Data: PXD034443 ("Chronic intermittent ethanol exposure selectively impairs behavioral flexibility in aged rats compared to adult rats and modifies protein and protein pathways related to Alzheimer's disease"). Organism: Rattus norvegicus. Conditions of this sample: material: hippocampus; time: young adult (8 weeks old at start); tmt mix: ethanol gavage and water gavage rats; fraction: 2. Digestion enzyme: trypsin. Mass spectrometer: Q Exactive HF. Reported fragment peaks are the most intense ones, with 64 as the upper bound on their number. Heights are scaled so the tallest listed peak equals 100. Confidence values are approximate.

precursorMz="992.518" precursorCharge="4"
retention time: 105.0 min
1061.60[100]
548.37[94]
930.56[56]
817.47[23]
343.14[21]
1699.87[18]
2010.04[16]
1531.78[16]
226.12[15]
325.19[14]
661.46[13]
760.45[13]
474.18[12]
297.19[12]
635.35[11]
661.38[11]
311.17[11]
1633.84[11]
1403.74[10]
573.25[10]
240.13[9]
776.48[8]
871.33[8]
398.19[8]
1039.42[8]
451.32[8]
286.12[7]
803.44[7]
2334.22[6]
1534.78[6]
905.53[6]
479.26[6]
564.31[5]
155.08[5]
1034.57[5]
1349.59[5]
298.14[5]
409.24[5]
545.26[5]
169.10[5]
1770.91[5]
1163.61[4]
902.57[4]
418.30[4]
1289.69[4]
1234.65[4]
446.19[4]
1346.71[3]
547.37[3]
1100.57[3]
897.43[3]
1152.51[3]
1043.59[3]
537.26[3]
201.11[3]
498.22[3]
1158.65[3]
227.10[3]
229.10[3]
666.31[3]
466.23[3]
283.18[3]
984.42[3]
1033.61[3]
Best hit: [TMTpro]-IQDVGLMPMGGMVPGAVPAAAPAPEAAEEEDLPK[TMTpro]
Posterior probability: 0.99
Formula: C162[13C]14H286N38[15N]4O54S3
Monoisotopic mass: 3966.0438 Da
Share of listed intensity explained: 86%
Bond coverage: 24 of 33
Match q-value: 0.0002
Fragment assignments:
1061.60 → b7
548.37 → y2
930.56 → b6
817.47 → b5
343.14 → PMGG internal
1699.87 → y13
2010.04 → y17
1531.78 → y11
226.12 → PGA internal
325.19 → VPGA internal
661.46 → y3
760.45 → b4
474.18 → PMGGM internal
661.38 → b3
311.17 → PAAA internal
1633.84 → b13
1403.74 → b11
573.25 → PMGGMV internal
240.13 → PAA internal
776.48 → y4
451.32 → y1
286.12 → PMG internal
2334.22 → y21
1534.78 → b12
905.53 → y5
479.26 → PAAAPA internal
155.08 → PG internal
1034.57 → y6
298.14 → APE internal
169.10 → PA internal
1770.91 → y14
1163.61 → y7
902.57 → a6
418.30 → b1
1289.69 → b9
1234.65 → y8
1346.71 → b10
1043.59 → b7-H2O
537.26 → PAPEAA internal
201.11 → MP-CO internal
498.22 → PEAAE internal
1158.65 → b8
227.10 → PE internal
229.10 → MP internal
466.23 → PAPEA internal
1033.61 → a7